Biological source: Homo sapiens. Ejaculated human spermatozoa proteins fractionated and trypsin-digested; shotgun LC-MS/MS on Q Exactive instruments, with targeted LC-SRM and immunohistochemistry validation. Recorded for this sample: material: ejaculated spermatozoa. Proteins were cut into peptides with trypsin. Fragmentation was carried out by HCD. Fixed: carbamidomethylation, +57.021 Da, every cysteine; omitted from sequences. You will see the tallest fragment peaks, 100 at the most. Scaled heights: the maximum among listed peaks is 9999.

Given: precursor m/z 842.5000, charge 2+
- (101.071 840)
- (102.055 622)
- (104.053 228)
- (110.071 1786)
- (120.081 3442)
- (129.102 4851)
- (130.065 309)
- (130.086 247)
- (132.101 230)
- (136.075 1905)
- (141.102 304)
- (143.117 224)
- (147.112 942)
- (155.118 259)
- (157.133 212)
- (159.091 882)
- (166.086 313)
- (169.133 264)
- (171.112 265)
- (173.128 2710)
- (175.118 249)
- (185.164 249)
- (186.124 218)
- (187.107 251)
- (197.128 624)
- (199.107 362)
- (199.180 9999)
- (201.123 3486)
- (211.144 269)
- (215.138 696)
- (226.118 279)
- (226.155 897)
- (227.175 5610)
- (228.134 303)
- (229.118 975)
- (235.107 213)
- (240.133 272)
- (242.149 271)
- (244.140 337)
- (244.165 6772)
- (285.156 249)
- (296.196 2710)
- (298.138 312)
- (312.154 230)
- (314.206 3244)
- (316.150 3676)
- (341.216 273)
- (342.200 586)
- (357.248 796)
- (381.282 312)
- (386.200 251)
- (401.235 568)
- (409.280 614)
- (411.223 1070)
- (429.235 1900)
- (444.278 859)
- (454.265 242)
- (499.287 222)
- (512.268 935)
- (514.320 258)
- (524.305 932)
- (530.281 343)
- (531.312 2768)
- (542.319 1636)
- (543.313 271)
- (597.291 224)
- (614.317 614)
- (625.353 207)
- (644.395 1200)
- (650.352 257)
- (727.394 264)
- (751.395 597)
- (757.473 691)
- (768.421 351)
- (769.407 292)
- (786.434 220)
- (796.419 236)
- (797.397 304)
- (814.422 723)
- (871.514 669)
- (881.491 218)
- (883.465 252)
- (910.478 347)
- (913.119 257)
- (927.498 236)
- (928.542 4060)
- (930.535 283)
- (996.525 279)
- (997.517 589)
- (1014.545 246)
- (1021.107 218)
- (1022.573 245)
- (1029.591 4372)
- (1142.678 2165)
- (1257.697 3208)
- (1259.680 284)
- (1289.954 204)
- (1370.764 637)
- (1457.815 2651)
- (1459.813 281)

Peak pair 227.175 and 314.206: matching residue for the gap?
Observed difference: 87.031. Matching residue: serine (S). Residue mass: 87.032.

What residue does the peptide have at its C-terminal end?
Lysine (K).

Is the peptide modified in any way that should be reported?
None to report.

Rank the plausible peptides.
LISLDLTGNLISSLPK
Confidence in the match: confident

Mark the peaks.
- y1, 147.11
- y2, 244.17
- y3, 357.25
- y4, 444.28
- y5, 531.31
- y6, 644.40
- y7, 757.47
- y8, 871.51
- y9, 928.54
- y10, 1029.59
- y11, 1142.68
- y12, 1257.70
- y14, 1457.82
- b2, 227.18
- b3, 314.21
- b5, 542.32
- b9, 927.50
- y1-18, 129.10
- y1-17, 130.09
- y2-18, 226.16
- b3-18, 296.20
- b4-18, 409.28
- b5-18, 524.31
- b9-17, 910.48
- b10-18, 1022.57
- a2, 199.18
- a5, 514.32
- internal IS-28, 173.13
- internal LT-18, 197.13
- internal IS, 201.12
- internal LP, 211.14
- internal LT, 215.14
- internal NL, 228.13
- internal LD, 229.12
- internal GNL, 285.16
- internal SLD-18, 298.14
- internal SLD, 316.15
- internal NLI, 341.22
- internal LDL, 342.20
- internal LTGN, 386.20
- internal LISS, 401.24
- internal ISLD, 429.24